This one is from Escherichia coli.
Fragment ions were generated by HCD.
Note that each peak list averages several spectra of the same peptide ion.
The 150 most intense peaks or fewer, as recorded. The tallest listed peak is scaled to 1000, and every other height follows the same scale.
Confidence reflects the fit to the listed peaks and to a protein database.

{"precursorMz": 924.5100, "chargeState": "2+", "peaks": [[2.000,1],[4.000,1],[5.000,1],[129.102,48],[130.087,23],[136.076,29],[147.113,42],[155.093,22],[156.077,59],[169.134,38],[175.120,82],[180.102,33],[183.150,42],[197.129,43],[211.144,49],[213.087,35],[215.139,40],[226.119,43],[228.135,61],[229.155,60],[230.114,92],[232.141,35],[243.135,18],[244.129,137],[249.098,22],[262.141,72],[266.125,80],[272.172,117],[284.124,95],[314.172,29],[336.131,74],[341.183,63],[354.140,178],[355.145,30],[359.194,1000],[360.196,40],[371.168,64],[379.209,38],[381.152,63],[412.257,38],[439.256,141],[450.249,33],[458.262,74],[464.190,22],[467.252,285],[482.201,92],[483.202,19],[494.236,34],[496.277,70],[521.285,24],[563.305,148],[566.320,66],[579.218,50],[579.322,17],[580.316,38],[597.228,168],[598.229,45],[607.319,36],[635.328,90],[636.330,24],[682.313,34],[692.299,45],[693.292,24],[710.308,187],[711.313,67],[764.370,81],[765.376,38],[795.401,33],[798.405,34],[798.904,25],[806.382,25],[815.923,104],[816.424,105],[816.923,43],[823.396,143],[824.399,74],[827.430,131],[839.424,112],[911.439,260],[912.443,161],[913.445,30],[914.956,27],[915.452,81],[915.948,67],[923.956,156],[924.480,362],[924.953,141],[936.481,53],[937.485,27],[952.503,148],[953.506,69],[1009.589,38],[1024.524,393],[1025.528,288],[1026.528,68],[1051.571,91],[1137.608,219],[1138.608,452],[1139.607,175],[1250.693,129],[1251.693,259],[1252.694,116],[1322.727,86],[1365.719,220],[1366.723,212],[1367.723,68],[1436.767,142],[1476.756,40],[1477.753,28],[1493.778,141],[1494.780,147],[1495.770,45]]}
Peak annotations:
mz,ion
175.120,y1
272.172,y2
563.305,y5
839.424,y7
952.503,y8
1051.571,y9
1251.693,y11
1322.727,y12
1436.767,y13
412.257,b4
579.322,b6-18
580.316,b6-17
953.506,y8 iso1
1252.694,y11 iso1
Candidate sequences:
* IGQINALSVIEFPGHPR (0.99)
Mods: none
Bonds covered: 9 of 16
Taxon: Escherichia coli
Order not fixed by the main ion series: I1-I4, L7-S8, E11-F12, P13-H15